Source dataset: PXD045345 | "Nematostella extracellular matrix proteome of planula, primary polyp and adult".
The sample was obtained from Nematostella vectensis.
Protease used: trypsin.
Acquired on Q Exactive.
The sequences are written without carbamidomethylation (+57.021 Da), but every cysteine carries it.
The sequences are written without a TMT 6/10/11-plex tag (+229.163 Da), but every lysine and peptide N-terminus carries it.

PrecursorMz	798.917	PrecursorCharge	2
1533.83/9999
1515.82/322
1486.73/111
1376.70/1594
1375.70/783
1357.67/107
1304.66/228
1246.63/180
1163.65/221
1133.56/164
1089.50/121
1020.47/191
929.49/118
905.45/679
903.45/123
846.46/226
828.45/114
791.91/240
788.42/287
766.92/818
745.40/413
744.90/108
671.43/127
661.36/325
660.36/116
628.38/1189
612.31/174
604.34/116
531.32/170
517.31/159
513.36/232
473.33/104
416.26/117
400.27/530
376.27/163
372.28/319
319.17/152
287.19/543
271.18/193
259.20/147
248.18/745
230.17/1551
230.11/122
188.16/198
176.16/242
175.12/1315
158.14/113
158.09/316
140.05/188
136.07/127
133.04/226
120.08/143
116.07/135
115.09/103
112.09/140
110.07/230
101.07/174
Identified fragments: 175.12 = y1+ +R; 416.26 = y3+ +QI; 517.31 = y4+ +T; 604.34 = y5+ +S; 287.19 = b1+ +G; 400.27 = b2+ +L; 513.36 = b3+ +L; 628.38 = b4+ +D; 846.46 = b6+ +MS; 158.09 = y1-NH3+; 271.18 = y2-NH3+; 905.45 = y8-CH4SO+; 1020.47 = y9-CH4SO+; 1133.56 = y10-CH4SO+; 1246.63 = y11-CH4SO+; 828.45 = b6-H2O+; 929.49 = b7-CH4SO+; 259.20 = a1+; 372.28 = a2+; 766.92 = parent-CH4SO++; 101.07 = Q immonium; 112.09 = R-NH3 immonium; 230.17 = cleaved tag
Hits: {"GLLDMSM(ox)STQIR": "98%"}
PTMs: oxidation on M7
Chemical formula: C63[13C]4H118N17[15N]O22S2
Intensity explained: 34%
Bonds covered: 9 of 11
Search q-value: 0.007
Protein's organism: Nematostella vectensis
Observed mass: 1595.819 Da
Stretches of unproven order: M5-S6, Q10-I11